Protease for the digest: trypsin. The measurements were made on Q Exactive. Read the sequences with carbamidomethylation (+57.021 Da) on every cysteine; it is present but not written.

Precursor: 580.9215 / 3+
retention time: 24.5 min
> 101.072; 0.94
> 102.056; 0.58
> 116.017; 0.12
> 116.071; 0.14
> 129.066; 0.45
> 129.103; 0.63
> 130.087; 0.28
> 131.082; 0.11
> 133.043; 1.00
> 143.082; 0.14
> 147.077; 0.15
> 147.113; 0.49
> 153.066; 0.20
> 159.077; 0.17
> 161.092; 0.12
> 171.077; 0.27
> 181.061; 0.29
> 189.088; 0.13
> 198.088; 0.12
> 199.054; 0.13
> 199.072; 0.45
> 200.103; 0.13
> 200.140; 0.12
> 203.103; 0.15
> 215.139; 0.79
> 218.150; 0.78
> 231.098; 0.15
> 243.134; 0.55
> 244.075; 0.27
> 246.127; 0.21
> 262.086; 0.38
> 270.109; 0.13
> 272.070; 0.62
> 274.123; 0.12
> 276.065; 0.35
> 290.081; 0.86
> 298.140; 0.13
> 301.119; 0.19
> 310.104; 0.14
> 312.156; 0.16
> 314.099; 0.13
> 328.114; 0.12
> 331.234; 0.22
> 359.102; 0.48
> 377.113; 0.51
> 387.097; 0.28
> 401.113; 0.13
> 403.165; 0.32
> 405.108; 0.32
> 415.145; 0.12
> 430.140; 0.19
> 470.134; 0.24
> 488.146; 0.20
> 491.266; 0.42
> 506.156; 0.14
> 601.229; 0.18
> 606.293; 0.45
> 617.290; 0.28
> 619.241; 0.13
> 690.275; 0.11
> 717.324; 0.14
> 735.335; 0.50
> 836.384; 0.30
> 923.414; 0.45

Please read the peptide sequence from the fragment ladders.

Precursor record: m/z 580.9215 | charge 3+ | neutral mass 1739.743 Da.

y series from the C-terminal end, starting value H2O + H+ (19.018):
y1 147.113: +128.095 = K
y2 218.150: +71.037 = A
y3 331.234: +113.084 = L/I
y4 491.266: +160.032 = C(+57.02)
y5 606.293: +115.027 = D
y6 735.335: +129.042 = E
y7 836.384: +101.049 = T
y8 923.414: +87.030 = S
Final y -> MH+: 817.34 = unidentified residues

Beginning at a proton (1.007), read the b ions from the N-terminus:
b2 243.134: +242.127 = a gap (could be E + L/I, or K + N, in either order)
b3 403.165: +160.031 = C(+57.02)
b5 619.241: +216.076 = a gap (could be D + T, or E + S, in either order)
b6 690.275: +71.034 = A

b 690.275 plus y 923.414 differs from the neutral mass plus two protons by 128.07 = Q

These singly charged ions give only part of the sequence: <gap 242.127>C<gap 216.076>AQSTEDCLAK. Leu and Ile weigh the same, so both are written L.

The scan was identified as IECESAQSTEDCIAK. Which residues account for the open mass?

242.127 = IE (calculated 242.127)
216.076 = ES (calculated 216.075)
Whole peptide: calculated 1739.734 Da, measured 1739.743.

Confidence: 99%
Fragment ions:
ion	m/z
immonium Q	101.072
immonium E	102.056
y1-18	129.103
y1-17	130.087
immonium C(cam)	133.043
y1	147.113
y2-18	200.140
a2	215.139
y2	218.150
b2	243.134
y3	331.234
internal-CES-18	359.102
internal-CES	377.113
internal-EDC-18	387.097
b3	403.165
internal-EDC	405.108
y4	491.266
internal-ECES	506.156
b5-18	601.229
y5	606.293
b5	619.241
b6	690.275
y6-18	717.324
y6	735.335
y7	836.384
y8	923.414